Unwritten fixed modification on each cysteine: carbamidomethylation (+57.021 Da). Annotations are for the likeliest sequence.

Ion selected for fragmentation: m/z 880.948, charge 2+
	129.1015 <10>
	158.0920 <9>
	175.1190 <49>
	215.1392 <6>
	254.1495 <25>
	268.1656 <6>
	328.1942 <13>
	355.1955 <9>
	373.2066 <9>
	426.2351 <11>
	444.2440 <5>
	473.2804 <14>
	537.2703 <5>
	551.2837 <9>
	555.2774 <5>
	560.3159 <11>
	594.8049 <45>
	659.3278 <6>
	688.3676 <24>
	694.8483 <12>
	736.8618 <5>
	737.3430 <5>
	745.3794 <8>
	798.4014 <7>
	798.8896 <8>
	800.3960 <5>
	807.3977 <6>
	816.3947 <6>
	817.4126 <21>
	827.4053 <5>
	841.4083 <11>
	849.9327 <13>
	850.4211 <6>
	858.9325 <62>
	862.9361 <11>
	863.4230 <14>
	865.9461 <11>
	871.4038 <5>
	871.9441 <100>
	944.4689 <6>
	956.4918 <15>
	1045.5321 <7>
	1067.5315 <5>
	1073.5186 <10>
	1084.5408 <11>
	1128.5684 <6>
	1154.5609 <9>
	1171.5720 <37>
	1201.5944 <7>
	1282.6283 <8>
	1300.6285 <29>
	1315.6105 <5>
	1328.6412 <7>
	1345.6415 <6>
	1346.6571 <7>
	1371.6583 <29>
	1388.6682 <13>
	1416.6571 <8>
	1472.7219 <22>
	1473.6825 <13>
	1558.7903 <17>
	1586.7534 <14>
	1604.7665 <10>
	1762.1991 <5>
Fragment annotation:
175.1190  y1
473.2804  y5
560.3159  y6
688.3676  y7
817.4126  y8
551.2837  y10++
594.8049  y11++
659.3278  y12++
1388.6682  y13
694.8483  y13++
745.3794  y14++
373.2066  b4
444.2440  b5
944.4689  b9
1073.5186  b10
537.2703  b10++
1201.5944  b11
1345.6415  b13
1416.6571  b14
1473.6825  b15
737.3430  b15++
1586.7534  b16
158.0920  y1-NH3
328.1942  y3-NH3
800.3960  y8-NH3
956.4918  y9-NH3
1084.5408  y10-NH3
1171.5720  y11-NH3
1300.6285  y12-NH3
1371.6583  y13-NH3
1472.7219  y14-NH3
736.8618  y14-NH3++
254.1495  b3-H2O
355.1955  b4-H2O
426.2351  b5-H2O
555.2774  b6-H2O
871.9441  precursor-H2O++
215.1392  TL internal
Peptide: GTLTAESQREQSGAGLR (prob. 99%)
Modifications: none
Chemical formula: C70H121N25O28
Theoretical neutral mass: 1759.8813 Da
Intensity explained: 70%

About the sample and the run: Sample conditions: run type: standard. Frag. method: HCD. Material: synthetic peptides.